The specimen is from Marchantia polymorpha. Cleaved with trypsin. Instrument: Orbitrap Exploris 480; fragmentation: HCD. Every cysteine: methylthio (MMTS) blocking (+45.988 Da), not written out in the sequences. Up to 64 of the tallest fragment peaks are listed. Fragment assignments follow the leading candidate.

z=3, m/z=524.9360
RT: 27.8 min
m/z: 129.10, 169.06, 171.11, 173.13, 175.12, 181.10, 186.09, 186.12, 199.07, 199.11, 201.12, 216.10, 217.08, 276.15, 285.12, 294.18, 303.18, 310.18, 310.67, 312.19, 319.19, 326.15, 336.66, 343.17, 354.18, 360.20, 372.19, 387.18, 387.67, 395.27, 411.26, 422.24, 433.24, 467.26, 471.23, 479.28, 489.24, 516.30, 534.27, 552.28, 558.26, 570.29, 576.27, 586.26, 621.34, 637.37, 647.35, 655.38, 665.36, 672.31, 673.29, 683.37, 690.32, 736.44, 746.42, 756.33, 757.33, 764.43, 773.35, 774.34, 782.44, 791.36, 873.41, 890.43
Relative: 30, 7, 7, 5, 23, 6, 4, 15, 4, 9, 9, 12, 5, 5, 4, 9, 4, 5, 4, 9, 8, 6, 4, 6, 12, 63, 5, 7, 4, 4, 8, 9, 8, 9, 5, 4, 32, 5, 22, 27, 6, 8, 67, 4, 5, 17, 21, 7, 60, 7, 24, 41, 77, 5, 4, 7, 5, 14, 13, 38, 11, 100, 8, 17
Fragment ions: y(7) at 791.36 | y(6) at 690.32 | y(5) at 576.27 | y(3) at 360.20 | y(12)++ at 665.36 | b(7) at 683.37 | y(7)-NH3 at 774.34 | y(4) at 489.24 | b(6)-H2O at 552.28 | y(6)-NH3 at 673.29 | y(1) at 175.12 | b(11)-NH3++ at 534.27 | y(8) at 890.43 | internal-GK at 186.12 | b(8)-H2O at 764.43 | y(7)-H2O at 773.35 | a(3) at 216.10 | b(4)-H2O at 354.18 | b(8) at 782.44 | internal-PTI-H2O at 294.18 | internal-PTI at 312.19 | internal-PT at 199.11 | internal-VT at 201.12 | y(8)-NH3 at 873.41 | b(6) at 570.29 | internal-PTIV at 411.26 | b(9)-H2O++ at 433.24 | y(7)-H2O++ at 387.18 | a(7) at 655.38 | y(6)-H2O at 672.31 | internal-PT-CO at 171.11 | b(2)-H2O at 169.06 | internal-PT-H2O at 181.10 | y(5)-H2O at 558.26 | y(3)-NH3 at 343.17 | internal-SE at 217.08 | y(4)-H2O at 471.23 | b(4) at 372.19 | internal-VT-CO at 173.13 | internal-GQ at 186.09 | internal-SE-H2O at 199.07 | y(2) at 303.18 | y(7)-NH3++ at 387.67 | y(6)-H2O++ at 336.66
Best candidate: EGGKPTIVTNSEGQR
Reliability: confident, 99%
Modifications: none
Formula: C64H109N21O25
Theoretical neutral mass: 1571.7903 Da
Mass error: -2.7 ppm
Matched intensity: 84%
Backbone bonds with an ion: 11 of 14
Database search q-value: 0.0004
Cleavage: one end was not made by the enzyme
Order taken from the database: E1-G3, P5-T6